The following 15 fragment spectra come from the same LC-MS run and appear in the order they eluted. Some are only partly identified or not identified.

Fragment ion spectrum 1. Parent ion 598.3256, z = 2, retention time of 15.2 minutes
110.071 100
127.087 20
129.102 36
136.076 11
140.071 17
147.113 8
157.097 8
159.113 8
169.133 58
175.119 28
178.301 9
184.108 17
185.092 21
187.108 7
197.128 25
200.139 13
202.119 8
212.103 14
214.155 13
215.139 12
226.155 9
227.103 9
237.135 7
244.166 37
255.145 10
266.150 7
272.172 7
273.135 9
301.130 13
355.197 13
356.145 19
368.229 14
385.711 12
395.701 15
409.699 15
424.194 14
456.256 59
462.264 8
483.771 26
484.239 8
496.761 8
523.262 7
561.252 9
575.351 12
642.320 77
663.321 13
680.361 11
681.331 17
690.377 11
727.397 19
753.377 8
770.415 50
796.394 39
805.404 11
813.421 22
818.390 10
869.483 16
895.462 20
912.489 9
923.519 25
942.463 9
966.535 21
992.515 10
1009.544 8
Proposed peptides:
* [Carbamyl]-VSPVKGEPSPR (60%)
* VSPVK[Carbamyl]GEPSPR (20%)
Fragment annotation under the best match: 642.320 = y6, 456.256 = y4, 770.415 = y7, 175.119 = y1, 483.771 = y9^2, 966.535 = y9, 869.483 = y8, 212.103 = b2-H2O, 385.711 = y7^2, 255.145 = y2-NH3, 202.119 = a2, 272.172 = y2

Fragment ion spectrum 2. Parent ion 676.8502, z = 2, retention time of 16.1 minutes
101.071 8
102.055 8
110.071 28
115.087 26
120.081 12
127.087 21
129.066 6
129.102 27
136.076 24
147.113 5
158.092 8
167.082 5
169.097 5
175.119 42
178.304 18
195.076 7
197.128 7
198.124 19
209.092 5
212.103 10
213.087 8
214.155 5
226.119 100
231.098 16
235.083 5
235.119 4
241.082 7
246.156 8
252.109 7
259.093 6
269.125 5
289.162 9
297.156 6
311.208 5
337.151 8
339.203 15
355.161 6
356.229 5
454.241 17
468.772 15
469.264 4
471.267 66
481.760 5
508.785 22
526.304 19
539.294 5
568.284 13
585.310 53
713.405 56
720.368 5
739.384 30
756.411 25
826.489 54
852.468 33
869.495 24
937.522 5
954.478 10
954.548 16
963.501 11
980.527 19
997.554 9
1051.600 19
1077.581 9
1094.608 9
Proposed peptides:
* EEPQIK[Carbamyl]NPQAR (90%)
Protein match: Dystonin (O3P69_016548, A0AAW0SHI8)
Fragment annotation: 471.267 = y4, 585.310 = y5, 175.119 = y1, 852.468 = y7-NH3, 739.384 = y6-NH3, 756.411 = y6, 869.495 = y7, 980.527 = y8-NH3, 454.241 = y4-NH3, 231.098 = a2, 339.203 = PQI internal, 568.284 = y5-NH3, 1094.608 = y9, 997.554 = y8, 1077.581 = y9-NH3, 158.092 = y1-NH3, 246.156 = y2, 101.071 = Imm-Q, 337.151 = EPQ-H2O internal, 102.055 = a1, 241.082 = b2-H2O, 355.161 = EPQ internal, 297.156 = PQA internal, 259.093 = b2, 539.294 = y9-NH3^2

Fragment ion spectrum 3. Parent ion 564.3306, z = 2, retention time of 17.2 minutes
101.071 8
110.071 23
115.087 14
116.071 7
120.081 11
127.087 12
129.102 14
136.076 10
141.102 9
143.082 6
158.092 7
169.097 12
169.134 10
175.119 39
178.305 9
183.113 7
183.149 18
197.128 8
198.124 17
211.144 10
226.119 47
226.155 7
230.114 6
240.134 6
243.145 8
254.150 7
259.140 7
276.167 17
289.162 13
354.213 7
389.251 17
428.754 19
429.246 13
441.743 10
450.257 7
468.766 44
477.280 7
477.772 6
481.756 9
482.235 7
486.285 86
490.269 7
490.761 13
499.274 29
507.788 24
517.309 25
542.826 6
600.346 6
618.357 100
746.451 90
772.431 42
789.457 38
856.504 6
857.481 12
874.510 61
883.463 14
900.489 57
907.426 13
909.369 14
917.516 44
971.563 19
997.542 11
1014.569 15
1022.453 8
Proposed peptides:
* LPQK[Carbamyl]TQITR (80%)
* [Carbamyl]-LPQKTQITR (5%)
Protein match: Transferrin-like domain-containing protein (O3P69_000894, A0AAW0UVA1)
Fragment annotation under the best match: 618.357 = y5, 900.489 = y7-NH3, 226.119 = PQ internal, 917.516 = y7, 772.431 = y6-NH3, 175.119 = y1, 789.457 = y6, 499.274 = y8-NH3^2, 517.309 = y4, 507.788 = y8^2, 183.149 = a2, 389.251 = y3, 276.167 = y2, 198.124 = PQ-CO internal, 1014.569 = y8, 997.542 = y8-NH3, 211.144 = b2, 101.071 = Imm-Q, 450.257 = y7-H2O^2, 259.140 = y2-NH3, 158.092 = y1-NH3, 230.114 = TQ internal, 600.346 = y5-H2O

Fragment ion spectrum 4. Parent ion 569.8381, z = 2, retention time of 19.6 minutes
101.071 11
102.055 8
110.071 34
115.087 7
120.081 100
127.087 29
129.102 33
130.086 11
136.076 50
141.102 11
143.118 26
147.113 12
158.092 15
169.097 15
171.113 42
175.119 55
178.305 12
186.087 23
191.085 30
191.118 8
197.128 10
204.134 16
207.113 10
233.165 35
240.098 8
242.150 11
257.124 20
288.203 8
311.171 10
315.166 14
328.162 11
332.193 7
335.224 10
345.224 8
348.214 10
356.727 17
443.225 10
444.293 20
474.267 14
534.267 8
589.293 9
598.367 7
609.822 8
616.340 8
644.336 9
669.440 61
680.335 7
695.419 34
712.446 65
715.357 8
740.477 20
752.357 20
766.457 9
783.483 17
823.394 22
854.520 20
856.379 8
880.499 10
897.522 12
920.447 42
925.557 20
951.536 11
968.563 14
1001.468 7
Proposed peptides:
* VAANAPK[Carbamyl]GVLR (90%)
Protein match: Clathrin heavy chain (O3P69_010725, A0AAW0TFG8)
Fragment annotation: 712.446 = y6, 175.119 = y1, 171.113 = b2, 695.419 = y6-NH3, 143.118 = a2, 257.124 = AAN internal, 444.293 = y4, 783.483 = y7, 356.727 = y6^2, 158.092 = y1-NH3, 474.267 = b10-NH3^2, 968.563 = y9, 897.522 = y8, 328.162 = AANA internal, 951.536 = y9-NH3, 242.150 = b3, 880.499 = y8-NH3, 348.214 = y6-NH3^2, 766.457 = y7-NH3, 288.203 = y2, 598.367 = y5-NH3

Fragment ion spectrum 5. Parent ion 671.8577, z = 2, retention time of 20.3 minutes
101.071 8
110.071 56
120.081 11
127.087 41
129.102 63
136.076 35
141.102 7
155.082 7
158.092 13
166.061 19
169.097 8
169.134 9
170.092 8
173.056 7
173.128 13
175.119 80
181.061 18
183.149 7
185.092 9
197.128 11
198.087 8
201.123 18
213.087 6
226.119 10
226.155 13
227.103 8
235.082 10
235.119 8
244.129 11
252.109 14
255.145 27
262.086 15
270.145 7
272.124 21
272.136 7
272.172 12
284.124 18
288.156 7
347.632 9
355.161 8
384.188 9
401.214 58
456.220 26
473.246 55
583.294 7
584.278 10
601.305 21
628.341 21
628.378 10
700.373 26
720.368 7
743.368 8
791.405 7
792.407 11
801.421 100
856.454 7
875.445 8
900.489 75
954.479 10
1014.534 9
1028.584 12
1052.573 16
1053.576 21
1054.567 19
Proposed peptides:
* DGVK[Carbamyl]VTVQPSNR (90%)
Protein match: Saccharopine dehydrogenase (NAD(+), L-glutamate-forming) (O3P69_019927, A0AAW0SM31)
Fragment annotation: 801.421 = y7, 175.119 = y1, 900.489 = y8, 401.214 = y7^2, 473.246 = y4, 700.373 = y6, 456.220 = y4-NH3, 601.305 = y5, 1053.576 = y9-H2O, 272.124 = b3, 201.123 = VT internal, 158.092 = y1-NH3, 173.128 = VT-CO internal, 244.129 = a3, 584.278 = y5-NH3, 226.119 = QP internal, 185.092 = PS internal, 101.071 = Imm-Q, 583.294 = y5-H2O, 173.056 = b2, 272.136 = y2-NH3

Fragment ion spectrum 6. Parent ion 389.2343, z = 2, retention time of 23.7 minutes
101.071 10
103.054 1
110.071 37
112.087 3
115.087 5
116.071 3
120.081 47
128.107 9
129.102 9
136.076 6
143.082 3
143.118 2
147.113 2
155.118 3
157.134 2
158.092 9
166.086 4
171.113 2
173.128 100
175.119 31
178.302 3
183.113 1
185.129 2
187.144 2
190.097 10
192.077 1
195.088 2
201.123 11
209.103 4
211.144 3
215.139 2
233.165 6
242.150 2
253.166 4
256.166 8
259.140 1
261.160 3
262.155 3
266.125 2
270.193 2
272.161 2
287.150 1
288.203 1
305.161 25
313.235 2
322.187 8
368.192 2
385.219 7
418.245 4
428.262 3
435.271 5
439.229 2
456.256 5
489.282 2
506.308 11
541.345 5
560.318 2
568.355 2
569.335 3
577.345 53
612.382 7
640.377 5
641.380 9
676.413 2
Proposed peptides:
* TVAAIFR (99%)
Cleavage: one end was not made by the enzyme
Fragment annotation: 173.128 = a2, 577.345 = y5, 120.081 = Imm-F, 175.119 = y1, 305.161 = y2-NH3, 201.123 = b2, 506.308 = y4, 158.092 = y1-NH3, 256.166 = AAI internal, 322.187 = y2, 233.165 = IF-CO internal, 435.271 = y3, 115.087 = AA-CO internal, 418.245 = y3-NH3, 261.160 = IF internal, 143.082 = AA internal, 112.087 = Imm-R-NH3, 143.118 = VA-CO internal, 157.134 = AI-CO internal, 560.318 = y5-NH3, 676.413 = y6, 272.161 = b3, 489.282 = y4-NH3, 171.113 = VA internal, 242.150 = VAA internal, 185.129 = AI internal, 183.113 = b2-H2O

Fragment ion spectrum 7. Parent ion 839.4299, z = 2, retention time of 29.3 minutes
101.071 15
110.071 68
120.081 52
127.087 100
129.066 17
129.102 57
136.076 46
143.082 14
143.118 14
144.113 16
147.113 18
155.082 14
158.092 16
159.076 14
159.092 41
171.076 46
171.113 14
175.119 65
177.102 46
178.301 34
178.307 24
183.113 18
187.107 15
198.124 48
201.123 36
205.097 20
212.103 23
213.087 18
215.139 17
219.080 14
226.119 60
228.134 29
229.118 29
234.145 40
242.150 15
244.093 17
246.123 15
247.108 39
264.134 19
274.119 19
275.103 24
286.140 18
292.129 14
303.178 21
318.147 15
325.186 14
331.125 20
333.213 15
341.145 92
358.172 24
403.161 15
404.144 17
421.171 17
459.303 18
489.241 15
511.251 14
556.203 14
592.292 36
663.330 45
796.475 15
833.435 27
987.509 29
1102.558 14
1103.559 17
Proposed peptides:
* K[Carbamyl]ADIGVAM[Oxidation]GIAGSDVSK (40%)
Fragment annotation: 341.145 = b3-NH3, 226.119 = b2-NH3, 129.102 = y1-H2O, 663.330 = y7, 234.145 = y2, 592.292 = y6, 228.134 = GVA internal, 987.509 = y11-CH4SO, 833.435 = y9, 358.172 = b3, 331.125 = AGSD internal, 147.113 = y1, 286.140 = DIG internal, 144.113 = a1, 318.147 = VAM[Oxidation] internal, 333.213 = y3, 242.150 = GIA internal, 511.251 = b5-NH3

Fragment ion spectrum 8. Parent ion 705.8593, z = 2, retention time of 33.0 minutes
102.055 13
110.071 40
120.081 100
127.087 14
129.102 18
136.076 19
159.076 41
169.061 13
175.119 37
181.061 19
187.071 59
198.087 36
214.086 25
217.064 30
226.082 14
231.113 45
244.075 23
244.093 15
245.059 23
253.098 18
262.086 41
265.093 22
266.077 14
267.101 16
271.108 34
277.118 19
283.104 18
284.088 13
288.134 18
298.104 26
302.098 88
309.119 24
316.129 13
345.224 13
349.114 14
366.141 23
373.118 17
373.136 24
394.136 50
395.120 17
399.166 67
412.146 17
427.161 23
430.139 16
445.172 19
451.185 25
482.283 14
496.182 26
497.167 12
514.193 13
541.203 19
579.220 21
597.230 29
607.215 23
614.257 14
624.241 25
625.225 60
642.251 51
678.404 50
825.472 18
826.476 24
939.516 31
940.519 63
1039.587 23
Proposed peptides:
* DADAVNFPVHGLR (99%)
Cleavage: one end was not made by the enzyme
Fragment annotation: 120.081 = Imm-F, 302.098 = b3, 187.071 = b2, 678.404 = y6, 159.076 = a2, 110.071 = Imm-H, 175.119 = y1, 939.516 = y8, 373.136 = b4, 825.472 = y7, 482.283 = y4, 284.088 = b3-H2O, 169.061 = b2-H2O, 345.224 = y3

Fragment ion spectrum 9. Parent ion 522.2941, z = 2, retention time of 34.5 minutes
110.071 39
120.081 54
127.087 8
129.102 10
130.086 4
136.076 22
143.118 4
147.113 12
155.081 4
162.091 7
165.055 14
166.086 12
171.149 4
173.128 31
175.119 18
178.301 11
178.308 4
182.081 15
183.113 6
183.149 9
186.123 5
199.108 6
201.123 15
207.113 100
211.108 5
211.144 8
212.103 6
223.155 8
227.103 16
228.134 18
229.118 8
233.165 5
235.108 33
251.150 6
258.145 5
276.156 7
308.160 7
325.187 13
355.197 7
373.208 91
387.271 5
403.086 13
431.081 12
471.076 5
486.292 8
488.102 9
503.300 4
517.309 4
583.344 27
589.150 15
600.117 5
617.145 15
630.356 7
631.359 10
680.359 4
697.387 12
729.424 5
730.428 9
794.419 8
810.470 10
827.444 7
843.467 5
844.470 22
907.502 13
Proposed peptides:
* SLNVQDLVR (80%)
Fragment annotation: 173.128 = a2, 175.119 = y1, 201.123 = b2, 630.356 = y5, 183.113 = b2-H2O, 843.467 = y7, 729.424 = y6, 387.271 = y3

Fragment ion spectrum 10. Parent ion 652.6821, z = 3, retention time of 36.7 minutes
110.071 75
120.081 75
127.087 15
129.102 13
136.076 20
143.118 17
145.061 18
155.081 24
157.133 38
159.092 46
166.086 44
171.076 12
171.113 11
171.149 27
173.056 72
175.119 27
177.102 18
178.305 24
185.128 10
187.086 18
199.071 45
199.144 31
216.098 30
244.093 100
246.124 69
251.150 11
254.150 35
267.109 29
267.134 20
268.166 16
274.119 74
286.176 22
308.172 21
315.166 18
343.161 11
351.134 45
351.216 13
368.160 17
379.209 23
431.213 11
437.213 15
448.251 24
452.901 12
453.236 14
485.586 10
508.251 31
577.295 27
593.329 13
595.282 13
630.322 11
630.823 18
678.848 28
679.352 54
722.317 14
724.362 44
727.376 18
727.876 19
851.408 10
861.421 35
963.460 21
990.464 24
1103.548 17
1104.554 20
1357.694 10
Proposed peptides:
* LSRELPGVGSVVEGLDVET (50%)
Fragment annotation: 861.421 = y8, 1104.554 = y11, 1357.694 = y14

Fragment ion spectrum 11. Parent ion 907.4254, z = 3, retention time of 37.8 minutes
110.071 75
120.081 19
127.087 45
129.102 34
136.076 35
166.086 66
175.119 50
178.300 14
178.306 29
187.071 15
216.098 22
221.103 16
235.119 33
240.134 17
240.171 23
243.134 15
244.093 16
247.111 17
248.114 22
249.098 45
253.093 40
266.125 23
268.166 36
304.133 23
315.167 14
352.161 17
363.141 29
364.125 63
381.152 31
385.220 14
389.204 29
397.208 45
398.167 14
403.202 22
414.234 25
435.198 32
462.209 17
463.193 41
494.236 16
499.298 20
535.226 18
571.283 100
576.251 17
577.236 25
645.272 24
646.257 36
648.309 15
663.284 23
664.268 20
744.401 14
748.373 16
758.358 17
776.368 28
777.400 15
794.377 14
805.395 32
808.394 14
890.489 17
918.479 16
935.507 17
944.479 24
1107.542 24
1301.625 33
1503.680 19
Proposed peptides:
* VM[Oxidation]GVSQEGEGLISN[Deamidated]GHYAEQEIQAR as its M+1 isotope (85%)
Protein match: Uncharacterized protein (O3P69_015136, A0AAW0T3F9)
Fragment annotation: 110.071 = Imm-H, 175.119 = y1, 136.076 = Imm-Y, 1301.625 = y11, 1107.542 = y9, 944.479 = y8, 304.133 = b3, 403.202 = b4, 1503.680 = y13, 240.134 = b3-CH4SO, 247.111 = b2, 744.401 = y6

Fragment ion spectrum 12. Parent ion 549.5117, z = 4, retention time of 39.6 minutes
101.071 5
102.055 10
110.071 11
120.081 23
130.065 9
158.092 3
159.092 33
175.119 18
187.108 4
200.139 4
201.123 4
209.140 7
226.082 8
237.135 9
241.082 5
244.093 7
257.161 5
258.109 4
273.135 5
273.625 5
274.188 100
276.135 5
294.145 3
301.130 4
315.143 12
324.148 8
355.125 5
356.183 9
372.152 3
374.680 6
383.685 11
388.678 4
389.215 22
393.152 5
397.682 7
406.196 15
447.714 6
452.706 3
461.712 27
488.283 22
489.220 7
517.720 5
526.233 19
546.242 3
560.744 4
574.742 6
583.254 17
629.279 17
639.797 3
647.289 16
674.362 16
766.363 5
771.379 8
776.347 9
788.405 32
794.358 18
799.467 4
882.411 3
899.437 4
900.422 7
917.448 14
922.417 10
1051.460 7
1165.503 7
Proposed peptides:
* HVHDGTFQENIENWVDVR (99%)
Protein match: Basement membrane-specific heparan sulfate proteoglycan core protein-like (O3P69_003489, A0AAW0UHW4)
Cleavage: one end was not made by the enzyme
Fragment annotation: 274.188 = y2, 159.092 = Imm-W, 788.405 = y6, 461.712 = b8^2, 120.081 = Imm-F, 488.283 = y4, 389.215 = y3, 526.233 = b9^2, 175.119 = y1, 794.358 = b7, 629.279 = b6-H2O, 583.254 = b10^2, 674.362 = y5, 647.289 = b6, 917.448 = y7, 315.143 = b6-H2O^2, 110.071 = Imm-H, 102.055 = Imm-E, 922.417 = b8, 776.347 = b7-H2O, 356.183 = b3-H2O, 237.135 = b2, 324.148 = b6^2, 771.379 = y6-NH3, 226.082 = EN-H2O internal, 1051.460 = b9, 900.422 = y7-NH3, 397.682 = b7^2, 1165.503 = b10, 489.220 = b4, 209.140 = a2, 244.093 = EN internal, 574.742 = b10-NH3^2, 257.161 = y2-NH3, 273.135 = NW-CO internal, 101.071 = Imm-Q, 273.625 = b5^2, 766.363 = y12-NH3^2, 517.720 = b9-NH3^2, 276.135 = FQ internal, 899.437 = y7-H2O, 258.109 = QE internal, 388.678 = b7-H2O^2, 301.130 = NW internal, 372.152 = QEN internal, 546.242 = b5, 452.706 = b8-H2O^2, 639.797 = b11^2, 158.092 = y1-NH3

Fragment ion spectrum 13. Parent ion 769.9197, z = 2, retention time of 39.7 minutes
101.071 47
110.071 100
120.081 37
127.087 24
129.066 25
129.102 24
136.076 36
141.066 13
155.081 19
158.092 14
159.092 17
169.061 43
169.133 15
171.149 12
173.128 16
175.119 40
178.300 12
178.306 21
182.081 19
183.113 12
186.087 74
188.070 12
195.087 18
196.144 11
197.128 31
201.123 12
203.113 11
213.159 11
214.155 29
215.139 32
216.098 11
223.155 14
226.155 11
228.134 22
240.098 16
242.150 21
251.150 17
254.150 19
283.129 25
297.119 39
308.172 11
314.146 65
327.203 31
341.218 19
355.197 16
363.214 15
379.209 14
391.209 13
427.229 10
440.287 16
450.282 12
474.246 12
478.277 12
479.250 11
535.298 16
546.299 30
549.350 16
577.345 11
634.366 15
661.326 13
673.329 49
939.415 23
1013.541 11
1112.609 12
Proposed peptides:
* GQQIVVQLHGPVTY (99%)
Cleavage: one end was not made by the enzyme
Fragment annotation: 110.071 = Imm-H, 186.087 = b2, 314.146 = b3, 673.329 = y6, 101.071 = Imm-Q, 169.061 = b2-NH3, 297.119 = b3-NH3, 136.076 = Imm-Y, 327.203 = VVQ internal, 283.129 = y2, 182.081 = y1, 341.218 = QIV internal, 254.150 = GPV internal, 440.287 = QIVV internal, 355.197 = GPVT internal, 158.092 = a2, 379.209 = QLH internal, 391.209 = HGPV internal, 1112.609 = y10, 478.277 = VQLH internal, 479.250 = y4, 308.172 = LHG internal, 1013.541 = y9, 427.229 = b4

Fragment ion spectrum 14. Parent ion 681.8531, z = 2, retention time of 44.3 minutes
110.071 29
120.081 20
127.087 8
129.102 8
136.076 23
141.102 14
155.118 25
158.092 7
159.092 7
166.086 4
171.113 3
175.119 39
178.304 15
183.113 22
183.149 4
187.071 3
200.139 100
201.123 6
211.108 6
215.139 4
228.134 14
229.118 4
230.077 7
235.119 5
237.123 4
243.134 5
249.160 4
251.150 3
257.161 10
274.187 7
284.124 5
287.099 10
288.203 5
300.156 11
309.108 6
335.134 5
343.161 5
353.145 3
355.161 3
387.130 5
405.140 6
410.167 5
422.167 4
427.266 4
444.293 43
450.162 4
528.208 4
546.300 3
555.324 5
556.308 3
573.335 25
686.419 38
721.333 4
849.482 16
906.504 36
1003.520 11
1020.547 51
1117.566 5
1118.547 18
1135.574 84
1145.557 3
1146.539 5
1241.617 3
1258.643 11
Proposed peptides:
* NIDNGYLEGLVR (99%)
Protein match: Uncharacterized protein (O3P69_002800, A0AAW0UMC1)
Cleavage: one end was not made by the enzyme
Fragment annotation: 200.139 = a2, 1135.574 = y10, 1020.547 = y9, 444.293 = y4, 175.119 = y1, 686.419 = y6, 906.504 = y8, 573.335 = y5, 136.076 = Imm-Y, 1118.547 = y10-NH3, 849.482 = y7, 228.134 = b2, 300.156 = LEG internal, 1003.520 = y9-NH3, 287.099 = DNG internal, 257.161 = y2-NH3, 274.187 = y2, 230.077 = DN internal, 158.092 = y1-NH3, 211.108 = b2-NH3, 201.123 = ID-CO internal, 335.134 = NGY internal, 343.161 = b3, 1117.566 = y10-H2O, 243.134 = LE internal, 555.324 = y5-H2O, 427.266 = y4-NH3, 450.162 = DNGY internal, 215.139 = LE-CO internal, 229.118 = ID internal, 171.113 = GL internal, 187.071 = EG internal, 556.308 = y5-NH3

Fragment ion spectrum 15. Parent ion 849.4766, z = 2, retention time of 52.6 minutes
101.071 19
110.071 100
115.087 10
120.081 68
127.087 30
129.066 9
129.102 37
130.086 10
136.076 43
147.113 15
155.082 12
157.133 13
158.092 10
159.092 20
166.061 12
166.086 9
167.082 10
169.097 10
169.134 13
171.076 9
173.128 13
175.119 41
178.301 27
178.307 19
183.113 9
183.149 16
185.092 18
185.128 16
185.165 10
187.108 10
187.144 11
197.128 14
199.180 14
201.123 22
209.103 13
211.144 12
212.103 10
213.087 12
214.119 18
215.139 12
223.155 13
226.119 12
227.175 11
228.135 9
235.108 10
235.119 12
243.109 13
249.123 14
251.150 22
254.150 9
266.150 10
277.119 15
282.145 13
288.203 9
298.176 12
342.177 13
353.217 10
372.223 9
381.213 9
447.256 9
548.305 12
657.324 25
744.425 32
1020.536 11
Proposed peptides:
* LALPPSVFEPVTSNVK (85%)
Protein match: Glucose-6-phosphate 1-dehydrogenase (O3P69_005595, A0AAW0U7V5)
Cleavage: one end was not made by the enzyme
Fragment annotation: 120.081 = Imm-F, 129.102 = y1-H2O, 744.425 = y7, 185.128 = b2, 147.113 = y1, 157.133 = a2, 548.305 = y5, 1020.536 = y9, 130.086 = y1-NH3, 447.256 = y4

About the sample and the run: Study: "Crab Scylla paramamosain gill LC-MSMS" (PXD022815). Origin (species): Scylla paramamosain. Gill proteins extracted with 8 M urea and sonication, cleaned up, separated by SDS-PAGE in five fractions, in-gel trypsin digestion, fractions pooled; C18 nanoLC with 194 min gradient on Orbitrap Fusion Lumos, DDA HCD; MaxQuant LFQ. Protease used: trypsin. Mass spectrometer: Orbitrap Fusion Lumos. Fragmentation method: HCD.